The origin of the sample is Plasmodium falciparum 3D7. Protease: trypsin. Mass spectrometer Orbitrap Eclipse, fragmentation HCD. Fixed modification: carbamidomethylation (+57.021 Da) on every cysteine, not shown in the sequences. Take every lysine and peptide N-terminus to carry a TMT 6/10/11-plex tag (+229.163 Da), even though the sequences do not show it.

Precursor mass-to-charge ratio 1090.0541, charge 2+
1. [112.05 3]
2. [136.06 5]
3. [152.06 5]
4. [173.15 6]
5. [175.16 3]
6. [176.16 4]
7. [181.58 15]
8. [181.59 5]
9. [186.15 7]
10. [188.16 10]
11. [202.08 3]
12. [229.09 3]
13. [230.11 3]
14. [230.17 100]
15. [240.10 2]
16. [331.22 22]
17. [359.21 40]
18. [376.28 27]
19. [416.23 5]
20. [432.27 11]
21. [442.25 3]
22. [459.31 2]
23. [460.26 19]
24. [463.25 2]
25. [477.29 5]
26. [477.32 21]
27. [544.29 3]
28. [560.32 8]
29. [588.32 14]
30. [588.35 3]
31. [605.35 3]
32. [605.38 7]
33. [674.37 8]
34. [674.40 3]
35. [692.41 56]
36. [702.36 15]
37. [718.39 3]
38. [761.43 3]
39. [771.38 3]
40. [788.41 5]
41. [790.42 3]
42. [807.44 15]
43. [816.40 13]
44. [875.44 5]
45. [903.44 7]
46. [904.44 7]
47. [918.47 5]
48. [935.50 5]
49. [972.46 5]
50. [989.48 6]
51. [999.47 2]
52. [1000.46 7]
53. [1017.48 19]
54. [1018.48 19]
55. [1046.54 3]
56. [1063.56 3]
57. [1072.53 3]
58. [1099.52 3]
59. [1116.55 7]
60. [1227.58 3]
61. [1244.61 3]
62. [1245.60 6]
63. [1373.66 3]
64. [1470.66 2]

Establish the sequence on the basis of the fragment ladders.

The precursor ion at m/z 1090.0541 carries charge 2+, so its neutral mass is 2178.094 Da.

Beginning at water plus a proton (19.018), read the y ions from the C-terminus:
y1 376.28: +357.26 = K(+229.16)
y2 477.32: +101.04 = T
y3 605.38: +128.06 = Q
y4 692.41: +87.03 = S
y5 807.44: +115.03 = D
y6 935.50: +128.06 = Q
y7 1063.56: +128.06 = Q
What remains between the final y ion and the whole peptide (MH+)? 1115.54 = an unresolved gap

b ladder, starting at 1.007 for a proton, read from the N-terminus:
b1 359.21: +358.20 = E with the terminal +229.16
b2 460.26: +101.05 = T
b3 588.32: +128.06 = Q
b4 702.36: +114.04 = N
b5 816.40: +114.04 = N
b6 903.44: +87.04 = S
b7 1017.48: +114.04 = N
b8 1116.55: +99.07 = V
b9 1244.61: +128.06 = Q

The matched peptide reads ETQNNSNVQQDSQTK and has a calculated mass of 2178.092 Da.

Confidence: 99%
Peaks accounted for: 202.08 is int(NS), 229.09 is int(NN), 230.11 is int(TQ), 230.17 is tag ion, 331.22 is a1, 359.21 is b1, 376.28 is y1, 432.27 is a2, 442.25 is b2-H2O, 459.31 is y2-H2O, 460.26 is b2, 477.32 is y2, 560.32 is a3, 588.32 is b3, 588.35 is y3-NH3, 605.38 is y3, 674.37 is a4, 674.40 is y4-H2O, 692.41 is y4, 702.36 is b4, 788.41 is a5, 790.42 is y5-NH3, 807.44 is y5, 816.40 is b5, 875.44 is a6, 903.44 is b6, 904.44 is b6 isotope, 918.47 is y6-NH3, 935.50 is y6, 989.48 is a7, 999.47 is b7-H2O, 1000.46 is b7-NH3, 1017.48 is b7, 1018.48 is b7 isotope, 1046.54 is y7-NH3, 1063.56 is y7, 1099.52 is b8-NH3, 1116.55 is b8, 1227.58 is b9-NH3, 1244.61 is b9, 1470.66 is b11-NH3